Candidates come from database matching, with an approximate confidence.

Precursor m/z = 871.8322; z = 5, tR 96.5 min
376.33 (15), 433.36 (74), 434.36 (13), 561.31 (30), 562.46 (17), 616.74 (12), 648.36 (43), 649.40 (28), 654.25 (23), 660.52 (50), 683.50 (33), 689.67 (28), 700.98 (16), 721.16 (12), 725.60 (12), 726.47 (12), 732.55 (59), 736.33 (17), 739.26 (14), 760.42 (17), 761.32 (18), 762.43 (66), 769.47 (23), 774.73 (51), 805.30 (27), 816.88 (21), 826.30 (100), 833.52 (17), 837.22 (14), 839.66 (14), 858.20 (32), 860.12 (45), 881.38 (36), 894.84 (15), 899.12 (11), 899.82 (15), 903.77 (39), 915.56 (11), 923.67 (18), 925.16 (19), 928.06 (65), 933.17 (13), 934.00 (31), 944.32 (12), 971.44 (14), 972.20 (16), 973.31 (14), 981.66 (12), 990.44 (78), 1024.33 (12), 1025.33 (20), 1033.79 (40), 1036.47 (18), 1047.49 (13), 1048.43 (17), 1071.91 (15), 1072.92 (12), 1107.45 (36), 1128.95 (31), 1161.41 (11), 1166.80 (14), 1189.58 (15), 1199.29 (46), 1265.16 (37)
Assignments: 376.33 -> y1 | 433.36 -> y2 | 561.31 -> y3 | 648.36 -> y4 | 761.32 -> y5 | 972.20 -> y15++ | 1036.47 -> y16++ | 1071.91 -> y17++ | 769.47 -> b10++ | 826.30 -> b11++ | 1033.79 -> b15++ | 1107.45 -> b16++ | 434.36 -> y2 13C
Sequence: [TMT6plex]-K[TMT6plex]FQDLSEGSSISQLSFAEDIS[Phospho]ADEDDQILSQGK[TMT6plex] 0.55; or [TMT6plex]-K[TMT6plex]FQDLSEGSS[Phospho]ISQLSFAEDISADEDDQILSQGK[TMT6plex] 0.10; or [TMT6plex]-K[TMT6plex]FQDLSEGS[Phospho]SISQLSFAEDISADEDDQILSQGK[TMT6plex] 0.10; or [TMT6plex]-K[TMT6plex]FQDLS[Phospho]EGSSISQLSFAEDISADEDDQILSQGK[TMT6plex] 0.10; or something else 0.15
Taxon: Homo sapiens

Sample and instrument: The sample is from Homo sapiens. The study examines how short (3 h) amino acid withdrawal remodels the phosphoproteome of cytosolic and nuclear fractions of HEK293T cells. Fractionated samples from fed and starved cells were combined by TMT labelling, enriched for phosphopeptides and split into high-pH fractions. Protease used: trypsin. Fragmentation: CID; instrument: Orbitrap Fusion Lumos. Fragments were measured at unit resolution, so match them within 0.5 m/z.